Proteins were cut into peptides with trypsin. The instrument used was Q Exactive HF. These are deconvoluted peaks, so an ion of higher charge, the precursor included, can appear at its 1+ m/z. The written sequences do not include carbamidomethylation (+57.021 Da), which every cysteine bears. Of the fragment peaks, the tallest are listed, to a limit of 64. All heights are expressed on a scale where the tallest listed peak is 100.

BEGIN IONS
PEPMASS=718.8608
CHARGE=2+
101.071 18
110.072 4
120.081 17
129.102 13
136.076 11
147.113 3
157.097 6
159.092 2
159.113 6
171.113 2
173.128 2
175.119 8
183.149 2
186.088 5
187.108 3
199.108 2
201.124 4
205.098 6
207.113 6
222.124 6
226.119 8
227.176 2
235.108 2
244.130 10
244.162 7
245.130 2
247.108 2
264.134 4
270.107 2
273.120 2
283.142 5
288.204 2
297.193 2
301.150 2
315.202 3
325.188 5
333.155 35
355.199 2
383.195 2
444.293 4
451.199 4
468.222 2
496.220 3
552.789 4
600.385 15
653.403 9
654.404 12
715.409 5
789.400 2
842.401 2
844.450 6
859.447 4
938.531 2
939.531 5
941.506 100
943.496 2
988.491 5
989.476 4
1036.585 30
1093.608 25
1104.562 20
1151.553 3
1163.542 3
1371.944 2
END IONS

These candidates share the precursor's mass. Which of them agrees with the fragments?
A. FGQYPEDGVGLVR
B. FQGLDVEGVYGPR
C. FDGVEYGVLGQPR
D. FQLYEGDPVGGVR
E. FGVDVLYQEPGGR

A, peptide FGQYPEDGVGLVR. The b and y ion matches total 12 for A, 4 for B, 1 for C, 2 for D and 2 for E.

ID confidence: 99%
Assigned peaks:
- immonium Q, 101.071
- immonium F, 120.081
- int GV-CO, 129.102
- immonium Y, 136.076
- int GV, 157.097
- int GL, 171.113
- y1, 175.119
- int GQ, 186.088
- b2, 205.098
- b3, 333.155
- y4, 444.293
- a4, 468.222
- b4, 496.220
- y10++, 552.789
- y6, 600.385
- y7, 715.409
- y8, 844.450
- y9, 941.506
- y10, 1104.562
- b11, 1163.542